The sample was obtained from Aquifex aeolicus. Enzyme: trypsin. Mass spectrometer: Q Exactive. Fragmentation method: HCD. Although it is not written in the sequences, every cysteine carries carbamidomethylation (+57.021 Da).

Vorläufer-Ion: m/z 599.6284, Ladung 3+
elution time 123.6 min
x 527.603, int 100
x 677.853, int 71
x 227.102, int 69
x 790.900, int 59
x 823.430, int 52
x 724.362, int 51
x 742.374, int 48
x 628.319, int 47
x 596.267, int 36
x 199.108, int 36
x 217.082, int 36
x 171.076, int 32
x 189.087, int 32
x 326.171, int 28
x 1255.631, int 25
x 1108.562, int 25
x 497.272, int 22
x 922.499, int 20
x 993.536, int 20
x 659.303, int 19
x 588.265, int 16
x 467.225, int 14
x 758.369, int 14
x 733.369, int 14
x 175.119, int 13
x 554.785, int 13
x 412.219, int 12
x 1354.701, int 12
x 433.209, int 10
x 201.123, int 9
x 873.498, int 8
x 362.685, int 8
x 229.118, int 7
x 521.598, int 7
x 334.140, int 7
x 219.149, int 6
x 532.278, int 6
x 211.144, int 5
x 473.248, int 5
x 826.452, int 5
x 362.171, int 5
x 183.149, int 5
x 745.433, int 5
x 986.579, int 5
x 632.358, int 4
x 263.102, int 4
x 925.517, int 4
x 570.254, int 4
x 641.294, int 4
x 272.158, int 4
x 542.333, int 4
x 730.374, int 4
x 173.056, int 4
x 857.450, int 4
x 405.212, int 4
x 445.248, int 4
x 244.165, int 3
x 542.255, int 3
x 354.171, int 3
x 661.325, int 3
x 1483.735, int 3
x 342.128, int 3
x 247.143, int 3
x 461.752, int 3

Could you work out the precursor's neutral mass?
1795.863 Da = 3 × (m/z − 1.00728).

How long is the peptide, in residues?
A total of 15 residues.

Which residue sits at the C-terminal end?
R (arginine).

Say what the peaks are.
175.119	y1
189.087	a2
199.108	internal PE-CO
201.123	internal EV-CO
217.082	b2
219.149	internal VF-CO
227.102	internal PE
229.118	internal EV
247.143	internal VF
263.102	internal FD
326.171	internal PEV
334.140	internal FDA
342.128	internal DPE
354.171	y5-NH3^2
362.171	internal VFD
362.685	y5^2
412.219	y6^2
433.209	internal VFDA
461.752	y7^2
467.225	y3
497.272	y8^2
527.603	y13^3
554.785	y9^2
588.265	internal PEVFD
596.267	y4
628.319	y10^2
659.303	internal PEVFDA
677.853	y11^2
724.362	y5
733.369	y12-H2O^2
742.374	y12^2
790.900	y13^2
823.430	y6
922.499	y7
993.536	y8
1108.562	y9
1255.631	y10
1354.701	y11
1483.735	y12

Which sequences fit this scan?
- TDPEVFDAVVKEYER 99%